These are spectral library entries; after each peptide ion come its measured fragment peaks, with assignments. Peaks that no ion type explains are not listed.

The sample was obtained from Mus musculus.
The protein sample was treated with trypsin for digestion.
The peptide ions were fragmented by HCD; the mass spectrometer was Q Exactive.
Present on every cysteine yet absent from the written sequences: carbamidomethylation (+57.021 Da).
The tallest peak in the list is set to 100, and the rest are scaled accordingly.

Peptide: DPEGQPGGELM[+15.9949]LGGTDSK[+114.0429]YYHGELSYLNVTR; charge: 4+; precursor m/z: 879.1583
261.127 9 int LM[+15.9949]
324.118 12 b3-H2O
341.145 22 int PGGE
342.128 43 b3
399.149 22 b4
412.183 13 int PEGQ
454.230 17 int PGGEL
489.278 11 y4
510.187 5 b5-NH3
527.209 100 b5
601.265 23 int PGGELM[+15.9949]
602.361 15 y5
644.836 5 y11(2+)
765.418 11 y6
807.899 10 y13(2+)
852.453 22 y7
867.345 41 b9
963.419 5 b10-NH3
965.546 15 y8
972.478 25 y15(2+)
980.432 40 b10
996.491 63 y26(3+)
1029.996 23 y16(2+)
1080.521 13 y17(2+)
1109.034 29 y18(2+)
1109.535 54 y18(2+)+i
1127.469 22 b11
1129.034 15 y19-NH3(2+)
1137.542 98 y19(2+)
1151.602 47 y10
1185.570 12 y20-NH3(2+)
1194.087 39 y20(2+)
1194.582 65 y20(2+)+i
1267.599 11 y21(2+)
1268.107 24 y21(2+)+i
1288.668 23 y11
1451.722 13 y12
1614.780 5 y13
1615.787 9 y13+i
Certainty: 0.98

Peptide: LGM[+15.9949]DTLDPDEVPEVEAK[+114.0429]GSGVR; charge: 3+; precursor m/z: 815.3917
175.119 6 y1
199.107 7 int PE-CO
213.086 8 int DP
227.102 16 int PE
229.118 2 int LD
263.069 4 int M[+15.9949]D
318.147 4 b3
320.090 2 int GM[+15.9949]D
326.170 9 int LDP
331.209 2 y3
342.129 22 int PDE
394.722 4 y7(2+)
418.241 2 y4
433.175 6 b4
441.198 15 int LDPD
455.214 5 int EVPE
457.156 9 int DPDE
475.262 19 y5
508.776 5 y9(2+)
516.212 5 b5-H2O
534.222 6 b5
583.305 2 b6-CH4SO
621.824 56 y11(2+)
629.294 5 b6-H2O
647.306 5 b6
671.353 5 y12(2+)
698.330 5 b7-CH4SO
717.401 8 y6
744.321 6 b7-H2O
762.332 22 b7
768.390 4 int PEVEAK[+114.0429]
788.436 17 y7
841.923 10 y15(2+)
899.432 4 y16(2+)
917.481 21 y8
974.406 4 b9
1016.549 17 y9
1039.462 1 b10-CH4SO
1085.439 5 b10-H2O
1103.453 17 b10
1145.588 7 y10
1184.509 5 b11-H2O
1202.527 12 b11
1224.627 1 y11-H2O
1225.633 2 y11-H2O+i
1242.641 100 y11
1341.707 5 y12
Certainty: 0.99